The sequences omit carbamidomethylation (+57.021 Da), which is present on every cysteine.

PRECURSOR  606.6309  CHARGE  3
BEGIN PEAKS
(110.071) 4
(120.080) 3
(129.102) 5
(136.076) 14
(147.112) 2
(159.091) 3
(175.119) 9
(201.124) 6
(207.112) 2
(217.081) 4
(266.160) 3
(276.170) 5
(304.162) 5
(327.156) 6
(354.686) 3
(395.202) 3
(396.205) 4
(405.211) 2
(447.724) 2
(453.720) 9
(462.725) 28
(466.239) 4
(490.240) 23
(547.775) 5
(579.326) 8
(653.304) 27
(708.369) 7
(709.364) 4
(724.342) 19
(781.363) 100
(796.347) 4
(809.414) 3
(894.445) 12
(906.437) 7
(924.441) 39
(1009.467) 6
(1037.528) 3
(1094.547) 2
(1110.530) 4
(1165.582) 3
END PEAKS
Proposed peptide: KHEAIETDIGAYWER (firm)
PTMs: none; Calculated monoisotopic mass: 1816.8744 Da; Mass error: -1.9 ppm; Explained intensity: 92%; Bond coverage: 13 of 14; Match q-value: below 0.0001; Neutral mass: 1816.871 Da
Peaks accounted for: 110.07: immonium H; 136.08: immonium Y; 159.09: immonium W; 175.12: y1; 217.08: int. TD; 266.16: b2; 304.16: y2; 327.16: y4 2+; 354.69: b6 2+; 395.20: b3; 396.21: b7-H2O 2+; 405.21: b7 2+; 447.72: y7 2+; 453.72: b8-H2O 2+; 462.73: b8 2+; 466.24: b4; 490.24: y3; 547.78: b10 2+; 579.33: b5; 653.30: y4; 708.37: b6; 724.34: y5; 781.36: y6; 809.41: b7; 894.45: y7; 906.44: b8-H2O; 924.44: b8; 1009.47: y8; 1037.53: b9; 1094.55: b10; 1110.53: y9; 1165.58: b11

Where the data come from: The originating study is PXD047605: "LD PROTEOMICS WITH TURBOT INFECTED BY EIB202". Sample species: Scophthalmus maximus. Recorded for this sample: material: liver lipid droplets; time: 48 hours post-injection; treatment: PBS injection (control). The peptides result from digestion with trypsin. Instrument: Q Exactive HF; fragmentation: HCD.